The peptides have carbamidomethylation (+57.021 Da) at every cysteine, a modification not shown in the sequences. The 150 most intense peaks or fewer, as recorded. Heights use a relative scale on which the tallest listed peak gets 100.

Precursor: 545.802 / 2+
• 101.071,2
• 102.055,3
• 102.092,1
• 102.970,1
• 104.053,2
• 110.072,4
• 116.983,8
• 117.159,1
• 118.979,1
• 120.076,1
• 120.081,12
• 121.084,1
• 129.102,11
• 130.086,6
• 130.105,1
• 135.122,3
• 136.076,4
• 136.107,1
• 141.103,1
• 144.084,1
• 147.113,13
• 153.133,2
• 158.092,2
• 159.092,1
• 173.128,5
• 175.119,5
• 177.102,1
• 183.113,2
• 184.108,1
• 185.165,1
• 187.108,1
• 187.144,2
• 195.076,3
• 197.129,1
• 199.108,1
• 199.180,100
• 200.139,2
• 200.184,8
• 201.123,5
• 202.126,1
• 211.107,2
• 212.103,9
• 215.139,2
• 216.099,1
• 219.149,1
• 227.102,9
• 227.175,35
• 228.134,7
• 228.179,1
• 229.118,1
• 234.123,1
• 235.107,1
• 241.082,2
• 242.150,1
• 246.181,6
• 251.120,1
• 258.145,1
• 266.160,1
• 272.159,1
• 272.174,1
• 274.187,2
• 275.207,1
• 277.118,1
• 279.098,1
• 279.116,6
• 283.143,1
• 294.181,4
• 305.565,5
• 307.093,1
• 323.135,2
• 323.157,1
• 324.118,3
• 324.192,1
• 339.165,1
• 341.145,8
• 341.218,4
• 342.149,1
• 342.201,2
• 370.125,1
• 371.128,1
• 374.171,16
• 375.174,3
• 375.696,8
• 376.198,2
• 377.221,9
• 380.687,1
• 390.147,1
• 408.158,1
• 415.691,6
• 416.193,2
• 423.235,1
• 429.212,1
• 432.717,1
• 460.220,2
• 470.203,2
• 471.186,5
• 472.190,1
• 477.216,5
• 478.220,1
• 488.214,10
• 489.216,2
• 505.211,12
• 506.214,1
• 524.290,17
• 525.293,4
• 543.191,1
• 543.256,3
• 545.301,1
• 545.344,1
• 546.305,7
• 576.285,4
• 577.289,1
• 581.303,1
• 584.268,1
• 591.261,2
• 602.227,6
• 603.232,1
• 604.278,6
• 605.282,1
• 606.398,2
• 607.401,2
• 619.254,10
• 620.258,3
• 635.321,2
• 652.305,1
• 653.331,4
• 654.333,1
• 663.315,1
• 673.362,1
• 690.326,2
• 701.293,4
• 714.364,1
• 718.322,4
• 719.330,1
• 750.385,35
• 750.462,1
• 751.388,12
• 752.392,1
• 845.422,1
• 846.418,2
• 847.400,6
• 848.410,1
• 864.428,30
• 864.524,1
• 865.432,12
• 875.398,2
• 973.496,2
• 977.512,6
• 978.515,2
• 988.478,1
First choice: IINPEFMVK
Confidence in the match: 99%
Also possible: -
Monoisotopic mass: 1089.5893 Da
Share of listed intensity explained: 71%
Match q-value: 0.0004
Protein: Vitrin (Vit, Q8VHI5)
Position in protein: 53-61
Species: Mus musculus
Residues whose order the peaks leave open: none
Ions assigned:
147.113 y1 +K
246.181 y2 +V
377.221 y3 +M
524.290 y4 +F
653.331 y5 +E
750.385 y6 +P
375.696 y6^2+
864.428 y7 +N
432.717 y7^2+
977.512 y8 +I
227.175 b2 +II
341.218 b3 +N
845.422 b7
129.102 y1-18
130.086 y1-17
635.321 y5-18
846.418 y7-18
847.400 y7-17
324.192 b3-17
199.180 a2
184.108 internal NP-28
199.108 internal PE-28
200.139 internal IN-28
212.103 internal NP
227.102 internal PE
228.134 internal IN
251.120 internal FM-28
277.118 internal EF
279.116 internal FM
323.135 internal NPE-18
341.145 internal NPE
374.171 internal PEF
390.147 internal EFM-18
408.158 internal EFM
488.214 internal NPEF
505.211 internal PEFM
604.278 internal PEFMV
102.055 immonium E
104.053 immonium M
120.081 immonium F
121.084 immonium F iso1
130.105 y1-18 iso1
200.184 a2 iso1
228.179 b2 iso1
342.149 internal NPE iso1
375.174 internal PEF iso1
376.198 y6^2+ iso1
489.216 internal NPEF iso1
506.214 internal PEFM iso1
525.293 y4 iso1
605.282 internal PEFMV iso1
654.333 y5 iso1
751.388 y6 iso1
752.392 y6 iso2
848.410 y7-17 iso1
865.432 y7 iso1
978.515 y8 iso1

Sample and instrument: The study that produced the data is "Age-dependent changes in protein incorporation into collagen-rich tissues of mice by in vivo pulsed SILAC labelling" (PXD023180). Sample species: Mus musculus. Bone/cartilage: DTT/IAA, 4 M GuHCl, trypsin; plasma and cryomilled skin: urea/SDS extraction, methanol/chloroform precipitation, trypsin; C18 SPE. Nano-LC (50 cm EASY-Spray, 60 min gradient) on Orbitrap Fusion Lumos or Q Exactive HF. The sample: treatment: pulsed SILAC heavy lysine diet. Digestion enzyme: trypsin. Fragmentation: HCD.